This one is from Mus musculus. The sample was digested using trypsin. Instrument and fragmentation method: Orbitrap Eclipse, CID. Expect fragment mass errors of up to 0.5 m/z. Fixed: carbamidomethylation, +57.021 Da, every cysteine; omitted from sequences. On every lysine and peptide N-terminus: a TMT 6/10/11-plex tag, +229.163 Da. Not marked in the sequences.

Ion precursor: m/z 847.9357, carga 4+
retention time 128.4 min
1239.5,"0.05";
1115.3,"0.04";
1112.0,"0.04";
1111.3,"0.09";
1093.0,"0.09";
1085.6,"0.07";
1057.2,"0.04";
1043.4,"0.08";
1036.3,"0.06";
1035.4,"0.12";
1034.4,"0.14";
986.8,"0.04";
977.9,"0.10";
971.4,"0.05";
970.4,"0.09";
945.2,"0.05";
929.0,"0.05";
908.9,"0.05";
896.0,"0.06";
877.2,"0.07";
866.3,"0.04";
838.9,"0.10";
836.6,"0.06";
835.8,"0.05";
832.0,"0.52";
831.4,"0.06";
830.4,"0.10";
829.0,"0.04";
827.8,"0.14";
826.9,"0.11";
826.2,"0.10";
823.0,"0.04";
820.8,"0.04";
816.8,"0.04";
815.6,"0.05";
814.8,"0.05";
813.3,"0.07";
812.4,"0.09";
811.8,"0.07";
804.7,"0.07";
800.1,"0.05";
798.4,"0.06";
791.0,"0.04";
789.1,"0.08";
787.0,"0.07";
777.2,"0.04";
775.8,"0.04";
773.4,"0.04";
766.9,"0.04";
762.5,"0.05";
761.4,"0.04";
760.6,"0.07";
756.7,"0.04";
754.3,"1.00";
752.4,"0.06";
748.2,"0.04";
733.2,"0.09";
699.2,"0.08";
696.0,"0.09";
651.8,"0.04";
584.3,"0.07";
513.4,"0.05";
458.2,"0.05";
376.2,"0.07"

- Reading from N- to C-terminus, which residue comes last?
  Residue: lysine (K).

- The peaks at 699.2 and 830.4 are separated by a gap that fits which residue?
  The difference is 131.2, which corresponds to methionine (M), residue mass 131.0.

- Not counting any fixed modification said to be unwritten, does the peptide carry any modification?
  Yes - oxidation on M19.

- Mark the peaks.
  y1 376.2 | b2 458.2 | y3 584.3 | y4 699.2 | y18-H2O(3+) or y18-NH3(3+) 754.3 | y5 830.4 | y5 M+1 831.4 | y14(2+) 908.9 | b16(2+) 986.8 | b17-H2O(2+) 1034.4 | b17(2+) 1043.4 | y7 1057.2 | b18(2+) 1093.0 | b8 1111.3 | b9 1239.5

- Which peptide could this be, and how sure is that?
  * VEPQLAEDQPVHGDLDLVM(ox)NLMDAHK	0.90
* VEPQLAEDQPVHGDLDLVMNLM(ox)DAHK	0.05

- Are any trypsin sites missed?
  Missed sites: 0.

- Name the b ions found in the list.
  b2, b8, b9, b16, b17 and b18.